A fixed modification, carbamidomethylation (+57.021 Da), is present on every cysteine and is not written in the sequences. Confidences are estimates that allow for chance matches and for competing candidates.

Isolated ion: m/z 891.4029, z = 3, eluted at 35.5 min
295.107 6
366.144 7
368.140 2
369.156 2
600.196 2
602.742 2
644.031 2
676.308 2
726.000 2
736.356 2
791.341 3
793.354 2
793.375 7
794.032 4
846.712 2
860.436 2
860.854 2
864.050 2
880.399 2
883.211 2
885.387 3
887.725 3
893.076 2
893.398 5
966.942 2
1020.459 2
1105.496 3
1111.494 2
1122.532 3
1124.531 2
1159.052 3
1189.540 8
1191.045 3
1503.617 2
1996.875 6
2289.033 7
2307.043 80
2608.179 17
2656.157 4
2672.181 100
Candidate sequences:
  M[Oxidation]FAPNVDQM[Oxidation]HVVNHCEGTPTVEK (confidence 90%)
Mods: oxidation on M1 and oxidation on M9
Molecular formula: C112H174N32O38S3
Theoretical neutral mass: 2671.1829 Da
Error: +1.5 ppm
Share of listed intensity explained: 73%
Backbone bonds with an ion: 7 of 22
Measured neutral mass: 2671.187 Da
Assignments:
y8 860.436
y9 1020.459
y17 1996.875
y19²⁺ 1105.496
y20 2307.043
y21²⁺ 1189.540
b2 295.107
b3 366.144
b6 676.308
b7 791.341
y20-H2O 2289.033
precursor-H2O³⁺ 885.387
precursor 2672.181

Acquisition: The sample was digested using trypsin. Instrument for these spectra: timsTOF Pro.